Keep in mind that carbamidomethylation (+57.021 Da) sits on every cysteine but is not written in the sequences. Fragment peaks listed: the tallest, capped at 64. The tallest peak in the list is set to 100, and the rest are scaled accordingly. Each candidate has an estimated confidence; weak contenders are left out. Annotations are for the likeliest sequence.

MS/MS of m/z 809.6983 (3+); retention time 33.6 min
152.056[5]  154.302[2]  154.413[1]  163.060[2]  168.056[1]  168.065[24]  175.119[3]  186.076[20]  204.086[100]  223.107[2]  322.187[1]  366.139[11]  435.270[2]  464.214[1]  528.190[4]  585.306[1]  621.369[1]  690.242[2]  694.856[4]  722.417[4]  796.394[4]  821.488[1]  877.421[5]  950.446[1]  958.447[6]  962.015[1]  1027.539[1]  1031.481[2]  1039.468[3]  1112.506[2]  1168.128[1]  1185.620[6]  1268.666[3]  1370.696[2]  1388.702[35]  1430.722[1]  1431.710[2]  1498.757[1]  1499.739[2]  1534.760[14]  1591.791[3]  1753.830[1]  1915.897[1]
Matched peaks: 168.065 HexNAc-2H2O; 175.119 y(1); 186.076 HexNAc-H2O; 204.086 HexNAc; 223.107 a(2); 322.187 y(2); 366.139 HexHexNAc; 435.270 y(3); 464.214 b(4); 528.190 Hex2HexNAc; 621.369 y(5); 694.856 Y1(2+); 722.417 y(6); 796.394 Y2(2+); 821.488 y(7); 877.421 Y3(2+); 958.447 Y4(2+); 1039.468 Y5(2+); 1185.620 Y0; 1388.702 Y1; 1534.760 Y1+Fuc; 1591.791 Y2; 1753.830 Y3; 1915.897 Y4
Likeliest peptide: SYN(HexNAc3Hex3Fuc1)VTSVLFR
Reliability: 90%
Not ruled out: none found
Molecular formula: C102H163N17O50 | Precursor mass error: -0.2 ppm | Share of listed intensity explained: 89% | Backbone bonds with an ion: 6 of 9 | Order not shown by the fragments: S1-N3, S6-V7

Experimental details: The proteins had been digested by trypsin. The technique used to fragment the peptides was HCD.